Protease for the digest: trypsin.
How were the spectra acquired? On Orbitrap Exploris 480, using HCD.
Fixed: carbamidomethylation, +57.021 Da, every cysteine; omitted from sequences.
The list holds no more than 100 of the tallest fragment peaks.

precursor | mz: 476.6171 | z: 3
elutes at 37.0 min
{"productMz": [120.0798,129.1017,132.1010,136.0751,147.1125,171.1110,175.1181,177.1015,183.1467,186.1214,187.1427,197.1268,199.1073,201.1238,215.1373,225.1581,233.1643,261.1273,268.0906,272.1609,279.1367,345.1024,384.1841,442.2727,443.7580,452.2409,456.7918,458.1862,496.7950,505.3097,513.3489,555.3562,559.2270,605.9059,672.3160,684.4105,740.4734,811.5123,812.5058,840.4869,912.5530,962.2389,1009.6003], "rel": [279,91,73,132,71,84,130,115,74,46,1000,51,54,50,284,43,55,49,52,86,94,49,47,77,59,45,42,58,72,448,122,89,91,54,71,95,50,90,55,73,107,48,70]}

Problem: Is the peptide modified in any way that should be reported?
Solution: No, none.

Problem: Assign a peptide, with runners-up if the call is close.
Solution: TIGFPTANLPLKR [very high, 99%]

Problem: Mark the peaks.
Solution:
y1: 175.1181
y4: 513.3489
y6: 740.4734
y7: 811.5123
y8: 912.5530
y8²⁺: 456.7918
y9: 1009.6003
y9²⁺: 505.3097
b2: 215.1373
b3: 272.1609
y9-NH3²⁺: 496.7950
b2-H2O: 197.1268
a2: 187.1427
int. IG: 171.1110
int. PT: 199.1073
int. PTAN: 384.1841
immonium F: 120.0798